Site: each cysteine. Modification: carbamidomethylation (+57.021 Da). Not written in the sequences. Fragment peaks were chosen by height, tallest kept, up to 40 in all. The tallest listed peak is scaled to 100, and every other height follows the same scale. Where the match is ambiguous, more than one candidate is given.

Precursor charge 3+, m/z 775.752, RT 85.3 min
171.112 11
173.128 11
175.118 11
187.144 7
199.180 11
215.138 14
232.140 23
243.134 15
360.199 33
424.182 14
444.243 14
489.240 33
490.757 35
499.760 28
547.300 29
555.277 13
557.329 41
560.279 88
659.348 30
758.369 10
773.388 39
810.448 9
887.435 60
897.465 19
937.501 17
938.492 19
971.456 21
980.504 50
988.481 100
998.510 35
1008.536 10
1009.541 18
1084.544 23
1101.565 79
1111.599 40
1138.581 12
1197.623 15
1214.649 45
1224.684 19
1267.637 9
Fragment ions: 175.12 y1 +R, 232.14 y2 +G, 360.20 y3 +Q, 489.24 y4 +E, 560.28 y5 +A, 659.35 y6 +V, 773.39 y7 +N, 887.44 y8 +N, 988.48 y9 +T, 1101.57 y10 +L, 1214.65 y11 +I, 444.24 b4, 557.33 b5 +L, 897.47 b9, 998.51 b10 +T, 499.76 b10^2, 1111.60 b11 +I, 1224.68 b12 +I, 971.46 y9-NH3, 1084.54 y10-NH3, 1197.62 y11-NH3, 980.50 b10-H2O, 490.76 b10-H2O^2, 547.30 b11-H2O^2, 173.13 a2, 171.11 internal-VA, 187.14 internal-TI-CO, 215.14 internal-TI, 555.28 internal-PDGATI
Interpretation: SLKDLPDGATIILTNNVAEQGR (very high, 99%)
Modifications: none
Share of listed intensity explained: 87%
Backbone bonds with an ion: 15 of 21
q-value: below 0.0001
Protein: Methionine-binding lipoprotein MetQ (metQ, O32167)
Taxon: Bacillus subtilis

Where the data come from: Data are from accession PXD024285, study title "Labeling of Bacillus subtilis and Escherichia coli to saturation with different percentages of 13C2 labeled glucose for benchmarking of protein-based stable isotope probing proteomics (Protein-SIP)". Species in the dataset: Escherichia coli and Bacillus subtilis subsp. subtilis 6051-HGW. Sample conditions: strain: ATCC 6051; material: cells; medium: Bacillus minimal medium with glucose; treatment: glucose-2-13C labeling; dose: 0% 13C2 glucose (natural abundance). Protease for the digest: trypsin. Instrument used: Q Exactive Plus. Fragmentation used: HCD.